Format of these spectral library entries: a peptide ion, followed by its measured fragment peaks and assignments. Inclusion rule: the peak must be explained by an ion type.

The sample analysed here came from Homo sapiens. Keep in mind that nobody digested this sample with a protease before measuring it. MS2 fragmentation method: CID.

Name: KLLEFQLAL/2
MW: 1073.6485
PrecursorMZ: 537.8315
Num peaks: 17
203.139 15 y2
316.223 7 y3
355.271 13 b3
436.766 18 b7²⁺
444.282 19 y4
460.256 7 int FQLA
463.279 9 b8-H2O²⁺
463.774 7 b8-NH3²⁺
472.285 72 b8²⁺
484.313 35 b4
591.351 24 y5
720.394 11 y6
759.441 35 b6
815.467 65 y7-H2O
872.525 74 b7
928.553 9 y8-H2O
943.562 100 b8
Assignment confidence: 99%

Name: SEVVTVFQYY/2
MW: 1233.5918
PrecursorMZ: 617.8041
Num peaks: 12
345.144 13 y2
415.218 11 b4
439.198 18 int FQY
473.203 7 y3
498.259 5 b5-H2O
516.267 6 b5
597.325 100 b6-H2O
620.272 5 y4
719.341 5 y5
762.406 5 b7
820.389 19 y6
890.465 4 b8
Assignment confidence: 99%

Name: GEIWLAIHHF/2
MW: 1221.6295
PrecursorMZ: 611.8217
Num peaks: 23
272.176 7 int IW-CO
275.125 16 int HH
285.134 7 y2-H2O
300.154 14 b3
300.172 12 int IW
303.145 32 y2
440.204 39 y3
458.241 10 a4
462.248 28 y7²⁺
468.225 6 b4-H2O
486.235 35 b4
518.790 54 y8²⁺
529.283 31 b9²⁺
553.287 45 y4
581.307 10 b5-H2O
624.326 99 y5
652.348 11 b6-H2O
670.357 28 b6
737.410 100 y6
783.440 17 b7
920.501 43 b8
923.490 79 y7
1036.575 7 y8
Assignment confidence: 99%

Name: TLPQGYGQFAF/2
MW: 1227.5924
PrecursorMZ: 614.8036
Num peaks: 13
226.119 4 int PQ
384.191 5 y3
404.193 11 int GQFA
440.250 6 b4
569.272 84 y5
642.325 7 b6-H2O
660.336 100 b6
732.337 5 y6
789.358 21 y7
845.416 6 b8
992.487 5 b9
1014.464 3 y9
1063.523 13 b10
Assignment confidence: 99%